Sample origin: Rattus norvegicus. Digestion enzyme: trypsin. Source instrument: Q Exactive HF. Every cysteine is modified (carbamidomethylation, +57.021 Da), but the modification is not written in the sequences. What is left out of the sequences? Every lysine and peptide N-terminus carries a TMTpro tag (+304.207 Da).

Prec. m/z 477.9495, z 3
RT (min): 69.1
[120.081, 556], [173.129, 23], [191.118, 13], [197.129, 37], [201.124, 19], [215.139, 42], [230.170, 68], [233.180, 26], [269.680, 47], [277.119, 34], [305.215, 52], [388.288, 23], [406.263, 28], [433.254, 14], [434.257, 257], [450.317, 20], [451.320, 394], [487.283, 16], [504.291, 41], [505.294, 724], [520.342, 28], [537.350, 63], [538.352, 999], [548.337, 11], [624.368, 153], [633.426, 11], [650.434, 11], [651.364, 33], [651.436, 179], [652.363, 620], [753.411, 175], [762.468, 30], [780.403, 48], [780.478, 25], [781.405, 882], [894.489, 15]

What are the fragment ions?
y1 +K at 451.320; y2 +S at 538.352; y2^2 at 269.680; y3 +I at 651.436; y4 +E at 780.478; b1 +E at 434.257; b2 +A at 505.294; b3 +F at 652.363; b4 +E at 781.405; b5 +I at 894.489; y2-H2O at 520.342; y3-H2O at 633.426; y4-H2O at 762.468; b2-H2O at 487.283; a1 at 406.263; a3 at 624.368; a4 at 753.411; internal IS-CO at 173.129; internal IS at 201.124; internal FE at 277.119; F immonium at 120.081; whole tag at 305.215

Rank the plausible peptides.
EAFEISK [near certain]

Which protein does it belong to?
14-3-3 protein eta (Ywhah, P68511), residues 156 to 162; number of other genes with the same peptide: 2.

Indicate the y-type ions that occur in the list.
y1, y2, y3 and y4.